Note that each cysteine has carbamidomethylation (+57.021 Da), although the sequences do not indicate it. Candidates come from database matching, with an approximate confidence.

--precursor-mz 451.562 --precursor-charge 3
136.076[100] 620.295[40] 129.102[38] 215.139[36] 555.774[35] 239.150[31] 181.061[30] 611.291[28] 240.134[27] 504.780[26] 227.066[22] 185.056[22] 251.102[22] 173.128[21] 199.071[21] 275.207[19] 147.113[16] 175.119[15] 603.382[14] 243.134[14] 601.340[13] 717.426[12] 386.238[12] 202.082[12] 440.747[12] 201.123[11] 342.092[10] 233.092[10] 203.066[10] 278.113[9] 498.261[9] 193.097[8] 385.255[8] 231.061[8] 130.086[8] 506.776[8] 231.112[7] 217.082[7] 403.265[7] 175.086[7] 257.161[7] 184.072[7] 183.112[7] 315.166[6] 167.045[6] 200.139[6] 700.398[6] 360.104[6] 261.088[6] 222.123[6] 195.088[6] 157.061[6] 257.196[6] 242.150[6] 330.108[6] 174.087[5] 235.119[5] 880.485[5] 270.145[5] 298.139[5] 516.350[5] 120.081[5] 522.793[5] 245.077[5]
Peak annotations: y1+ +K at 147.113; y2+ +K at 275.207; y3+ +Q at 403.265; y4+ +L at 516.350; y5+ +S at 603.382; y6+ +N at 717.426; y7+ +Y at 880.485; y7++ at 440.747; y8++ +D at 498.261; y9++ +D at 555.774; y10++ +E at 620.295; b2+ +IE at 243.134; y1-H2O+ at 129.102; y1-NH3+ at 130.086; y2-H2O+ at 257.196; y3-H2O+ at 385.255; y3-NH3+ at 386.238; y6-NH3+ at 700.398; y10-H2O++ at 611.291; a2+ at 215.139; internal-SL-CO at 173.128; internal-NS-CO at 174.087; internal-SL-H2O at 183.112; internal-NS-H2O at 184.072; internal-SL at 201.123; internal-NS at 202.082; internal-DD-CO at 203.066; internal-ED-CO at 217.082; internal-ED-H2O at 227.066; internal-DD at 231.061; internal-LQ at 242.150; internal-ED at 245.077; internal-QK at 257.161; internal-YN at 278.113; internal-NSL at 315.166; internal-EDD-H2O at 342.092; internal-EDD at 360.104; imm. Y at 136.076
Best candidate: IEDDYNSLQKK
Est. probability: 99%
Alternatives: none found
PTMs: none
Chemical formula: C58H93N15O22
Share of listed intensity explained: 65%
Bond coverage: 10 of 10
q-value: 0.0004
Neutral mass: 1351.664 Da
Order not fixed by the main ion series: none

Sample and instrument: The specimen is from Mytilus galloprovincialis. Recorded for this sample: material: digestive gland. For digestion, trypsin was used. Recorded on LTQ Orbitrap Velos.